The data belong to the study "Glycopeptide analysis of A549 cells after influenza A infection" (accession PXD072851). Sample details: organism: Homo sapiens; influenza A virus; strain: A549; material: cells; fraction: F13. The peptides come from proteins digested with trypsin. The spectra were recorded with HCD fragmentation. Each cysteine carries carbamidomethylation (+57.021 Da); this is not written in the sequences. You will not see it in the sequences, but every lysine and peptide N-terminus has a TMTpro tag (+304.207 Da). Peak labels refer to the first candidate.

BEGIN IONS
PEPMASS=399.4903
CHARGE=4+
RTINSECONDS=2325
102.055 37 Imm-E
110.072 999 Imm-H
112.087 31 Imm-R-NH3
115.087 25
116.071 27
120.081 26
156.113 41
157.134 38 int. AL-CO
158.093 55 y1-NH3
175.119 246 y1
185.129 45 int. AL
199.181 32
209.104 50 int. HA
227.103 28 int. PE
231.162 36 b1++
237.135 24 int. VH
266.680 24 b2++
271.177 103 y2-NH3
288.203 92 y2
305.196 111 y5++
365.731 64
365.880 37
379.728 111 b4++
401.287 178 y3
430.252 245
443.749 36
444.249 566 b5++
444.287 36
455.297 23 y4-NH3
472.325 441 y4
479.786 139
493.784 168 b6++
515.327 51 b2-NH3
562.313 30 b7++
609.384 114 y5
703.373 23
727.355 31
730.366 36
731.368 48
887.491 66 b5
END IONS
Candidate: RAPEEVHALLR, very high, 99%
Modifications: only the fixed ones
Molecular formula: C64[13C]7H120N20[15N]2O19
Calculated monoisotopic mass: 1593.9276 Da
Mass error: +2.8 ppm
Share of listed intensity explained: 81%
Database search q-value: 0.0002
Taxon: Homo sapiens
Residues whose order the peaks leave open: P3-E4